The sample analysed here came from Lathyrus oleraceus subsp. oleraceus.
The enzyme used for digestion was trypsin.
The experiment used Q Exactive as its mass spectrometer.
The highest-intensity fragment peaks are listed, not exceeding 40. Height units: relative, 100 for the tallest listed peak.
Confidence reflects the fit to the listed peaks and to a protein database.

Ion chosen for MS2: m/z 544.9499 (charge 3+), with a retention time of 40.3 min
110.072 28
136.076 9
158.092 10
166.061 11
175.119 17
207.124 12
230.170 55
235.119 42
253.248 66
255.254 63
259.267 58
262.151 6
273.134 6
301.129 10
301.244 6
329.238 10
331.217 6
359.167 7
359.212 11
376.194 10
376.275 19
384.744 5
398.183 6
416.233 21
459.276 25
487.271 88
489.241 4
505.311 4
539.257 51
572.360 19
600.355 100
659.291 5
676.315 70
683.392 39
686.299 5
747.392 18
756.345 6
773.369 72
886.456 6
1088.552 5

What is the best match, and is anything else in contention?
[TMT6plex]-EGALM[Oxidation]LPHYNSR
Confidence: almost certain

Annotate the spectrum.
175.119: y_1
262.151: y_2
376.194: y_3
539.257: y_4
676.315: y_5
773.369: y_6
886.456: y_7
359.212: b_1
416.233: b_2
487.271: b_3
600.355: b_4
747.392: b_5
158.092: y_1-NH3
359.167: y_3-NH3
659.291: y_5-NH3
756.345: y_6-NH3
683.392: b_5-CH4SO
331.217: a_1
459.276: a_3
572.360: a_4
207.124: int PH-CO
235.119: int PH
273.134: int HY-CO
301.129: int HY
398.183: int PHY
110.072: imm H
136.076: imm Y
230.170: intact tag

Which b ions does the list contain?
b1, b2, b3, b4 and b5.